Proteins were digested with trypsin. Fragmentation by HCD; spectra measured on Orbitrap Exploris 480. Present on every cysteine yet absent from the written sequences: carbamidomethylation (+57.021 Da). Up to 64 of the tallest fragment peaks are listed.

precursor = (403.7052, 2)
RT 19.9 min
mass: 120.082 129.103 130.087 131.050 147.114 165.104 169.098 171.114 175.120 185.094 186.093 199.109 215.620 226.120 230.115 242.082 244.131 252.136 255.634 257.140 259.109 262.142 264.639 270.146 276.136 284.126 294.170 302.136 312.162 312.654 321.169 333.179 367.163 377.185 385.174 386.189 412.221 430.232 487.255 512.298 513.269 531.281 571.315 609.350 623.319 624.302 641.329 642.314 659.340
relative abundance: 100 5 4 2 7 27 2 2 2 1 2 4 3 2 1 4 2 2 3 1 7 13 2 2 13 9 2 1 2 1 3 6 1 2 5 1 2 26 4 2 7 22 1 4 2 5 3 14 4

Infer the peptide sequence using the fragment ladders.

Precursor at m/z 403.7052 and 2+, hence neutral mass 805.396 Da.

Series: y; read from: C-terminus; start: water plus a proton (19.018):
y1 147.114: +128.096 = K
y2 262.142: +115.028 = D
y3 333.179: +71.037 = A
y4 430.232: +97.053 = P
y5 531.281: +101.049 = T
y6 659.340: +128.059 = Q
Subtract the last y ion from the whole peptide (MH+): 147.06 = F

b series | from N-terminus | start H+ (1.007):
b2 276.136: +275.129 = a gap that fits F + Q, or K + M(+15.99) (order open)
b3 377.185: +101.049 = T

The peptide comes out as FQTPADK, calculated mass 805.397 Da.

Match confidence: confident, 99%
Ions assigned:
mz,ion
120.082,immonium F
129.103,y1-H2O
130.087,y1-NH3
147.114,y1
169.098,internal PA
171.114,internal TP-CO
199.109,internal TP
215.620,y4^2
230.115,internal QT
244.131,y2-H2O
252.136,internal TPA-H2O
257.140,y5-H2O^2
259.109,b2-NH3
262.142,y2
270.146,internal TPA
276.136,b2
284.126,internal PAD
321.169,y6-H2O^2
333.179,y3
377.185,b3
385.174,internal TPAD
412.221,y4-H2O
430.232,y4
513.269,y5-H2O
531.281,y5
641.329,y6-H2O
642.314,y6-NH3
659.340,y6